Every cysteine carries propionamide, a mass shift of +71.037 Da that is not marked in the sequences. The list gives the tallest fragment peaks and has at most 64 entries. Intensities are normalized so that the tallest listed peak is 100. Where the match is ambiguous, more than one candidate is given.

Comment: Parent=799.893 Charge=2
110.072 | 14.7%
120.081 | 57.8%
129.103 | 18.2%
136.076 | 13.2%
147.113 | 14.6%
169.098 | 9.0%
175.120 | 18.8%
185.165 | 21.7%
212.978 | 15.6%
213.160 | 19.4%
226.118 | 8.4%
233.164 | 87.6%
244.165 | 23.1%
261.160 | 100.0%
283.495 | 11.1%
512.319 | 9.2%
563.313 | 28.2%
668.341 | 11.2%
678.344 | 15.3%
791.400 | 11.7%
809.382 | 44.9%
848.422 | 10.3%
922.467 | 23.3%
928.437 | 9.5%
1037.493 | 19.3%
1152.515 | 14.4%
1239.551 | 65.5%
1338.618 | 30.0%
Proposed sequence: FLVSDDIMDSSLTR, 99%
Chemical formula: C68H111N17O25S
Calculated mass: 1597.7658 Da
Protein's organism: Bos taurus
Precursor neutral mass: 1597.771 Da
Peptide ends: one end was not made by the enzyme
Ion assignments:
120.081: immonium F
175.120: y1
185.165: int LV-CO
213.160: int LV
233.164: a2
261.160: b2
563.313: y5
678.344: y6
809.382: y7
922.467: y8
1037.493: y9
1152.515: y10
1239.551: y11
1338.618: y12

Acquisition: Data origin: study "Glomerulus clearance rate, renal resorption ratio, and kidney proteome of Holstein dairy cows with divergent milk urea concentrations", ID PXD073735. Derived from Bos taurus. Experimental condition: strain: German Holstein; material: kidney cortex and medulla; medium: total mixed ration, 15% crude protein. Protease used: trypsin. Acquired on Q Exactive HF.